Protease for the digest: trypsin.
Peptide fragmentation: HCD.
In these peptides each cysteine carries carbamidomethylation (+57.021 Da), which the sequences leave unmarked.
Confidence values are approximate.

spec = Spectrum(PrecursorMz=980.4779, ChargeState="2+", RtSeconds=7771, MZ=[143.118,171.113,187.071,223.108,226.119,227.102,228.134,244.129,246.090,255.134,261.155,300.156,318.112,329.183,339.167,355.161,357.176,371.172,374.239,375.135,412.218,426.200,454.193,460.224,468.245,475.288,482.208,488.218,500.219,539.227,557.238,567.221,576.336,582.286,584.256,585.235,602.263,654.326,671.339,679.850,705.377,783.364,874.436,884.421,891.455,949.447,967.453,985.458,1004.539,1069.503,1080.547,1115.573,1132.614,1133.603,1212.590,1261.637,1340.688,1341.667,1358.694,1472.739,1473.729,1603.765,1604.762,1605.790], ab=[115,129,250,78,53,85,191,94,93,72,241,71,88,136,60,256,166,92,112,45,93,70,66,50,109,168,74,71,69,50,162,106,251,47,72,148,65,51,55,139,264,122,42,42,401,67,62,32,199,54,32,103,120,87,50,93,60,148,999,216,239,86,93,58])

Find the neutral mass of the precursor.
M = (m/z − 1.00728) × 2 = 1958.941 Da.

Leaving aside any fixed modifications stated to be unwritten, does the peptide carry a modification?
Negative.

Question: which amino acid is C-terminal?
Lysine (K)

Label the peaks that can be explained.
261.155 → y2 +NK
374.239 → y3 +L
475.288 → y4 +T
576.336 → y5 +T
705.377 → y6 +E
891.455 → y7 +W
1004.539 → y8 +L
1261.637 → y10 +EQ
1358.694 → y11 +P
679.850 → y11(2+)
1472.739 → y12 +N
1603.765 → y13 +M
171.113 → b2 +GL
228.134 → b3 +G
357.176 → b4 +E
488.218 → b5 +M
602.263 → b6 +N
1069.503 → b10
244.129 → y2-NH3
874.436 → y7-NH3
1115.573 → y9-NH3
1340.688 → y11-H2O
1341.667 → y11-NH3
671.339 → y11-NH3(2+)
339.167 → b4-H2O
584.256 → b6-H2O
585.235 → b6-NH3
143.118 → a2
329.183 → a4
460.224 → a5
187.071 → internal-GE
227.102 → internal-PE
246.090 → internal-MN
300.156 → internal-LGE
318.112 → internal-GEM
355.161 → internal-PEQ
375.135 → internal-EMN
468.245 → internal-PEQL
654.326 → internal-PEQLW
783.364 → internal-PEQLWE
1604.762 → y13 isotope

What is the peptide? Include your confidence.
1. GLGEMNPEQLWETTLNK (confident, 99%)

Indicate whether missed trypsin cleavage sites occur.
None.

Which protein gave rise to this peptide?
DNA gyrase subunit B (gyrB, A0A150WQR5, Bdellovibrio bacteriovorus), residues 749 to 765.

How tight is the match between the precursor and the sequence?
By calculation the m/z is 980.4777, which means an error of +0.2 ppm.

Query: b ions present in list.
b2, b3, b4, b5, b6 and b10.